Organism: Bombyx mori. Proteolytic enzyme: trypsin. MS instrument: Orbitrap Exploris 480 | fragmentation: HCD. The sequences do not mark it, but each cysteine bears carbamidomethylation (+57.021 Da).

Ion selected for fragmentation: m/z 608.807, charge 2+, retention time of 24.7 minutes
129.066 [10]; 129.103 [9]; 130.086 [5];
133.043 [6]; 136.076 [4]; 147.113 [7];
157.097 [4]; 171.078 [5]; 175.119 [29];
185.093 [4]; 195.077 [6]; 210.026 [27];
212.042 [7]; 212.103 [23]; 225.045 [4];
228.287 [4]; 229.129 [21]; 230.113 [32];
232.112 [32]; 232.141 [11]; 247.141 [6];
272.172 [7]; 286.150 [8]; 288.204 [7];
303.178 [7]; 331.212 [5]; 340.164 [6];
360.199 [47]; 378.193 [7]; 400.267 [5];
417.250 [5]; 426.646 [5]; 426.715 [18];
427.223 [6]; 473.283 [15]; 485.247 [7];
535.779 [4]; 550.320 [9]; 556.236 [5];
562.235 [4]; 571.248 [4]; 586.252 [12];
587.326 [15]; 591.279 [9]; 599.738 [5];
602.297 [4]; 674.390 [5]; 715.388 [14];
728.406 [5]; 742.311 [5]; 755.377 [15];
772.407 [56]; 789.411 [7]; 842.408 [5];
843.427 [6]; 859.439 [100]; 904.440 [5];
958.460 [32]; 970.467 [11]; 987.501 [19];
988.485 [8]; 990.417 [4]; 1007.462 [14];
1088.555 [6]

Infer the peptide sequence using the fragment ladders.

The precursor is at m/z 608.807, its charge is 2+, and its neutral mass is 1215.599 Da.

y ladder (C-terminus first), start = water + proton (19.018):
y1 175.119: +156.101 = R
y2 232.141: +57.022 = G
y3 303.178: +71.037 = A
y4 360.199: +57.021 = G
y5 473.283: +113.084 = L/I
y6 587.326: +114.043 = N
y7 715.388: +128.062 = Q
y8 772.407: +57.019 = G
y9 859.439: +87.032 = S
y10 987.501: +128.062 = Q
y11 1088.555: +101.054 = T
Taking the last y ion from MH+ leaves 128.05 = maybe Q, or A + G; order not shown

b ions read from the N-terminal end; the starting point is a proton (1.007):
b 129.066: +128.059 = maybe Q, or A + G; order not shown
b 230.113: +101.047 = T

Result: [128.059]TQSGQNLGAGR, incomplete where a mass is shown. Each L may be isoleucine.

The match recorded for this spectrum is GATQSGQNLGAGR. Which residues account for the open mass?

The gap of 128.059 is GA, calculated 128.059.
Calculated mass 1215.596 Da; observed 1215.599 Da.

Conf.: very high, 99%
Peak labels: 175.119 -> y1, 232.141 -> y2, 303.178 -> y3, 360.199 -> y4, 473.283 -> y5, 587.326 -> y6, 715.388 -> y7, 772.407 -> y8, 859.439 -> y9, 987.501 -> y10, 1088.555 -> y11, 129.066 -> b2, 230.113 -> b3, 286.150 -> y3-NH3, 755.377 -> y8-NH3, 378.193 -> y8-NH3²⁺, 842.408 -> y9-NH3, 970.467 -> y10-NH3, 485.247 -> y10-H2O²⁺, 212.103 -> b3-H2O, 340.164 -> b4-H2O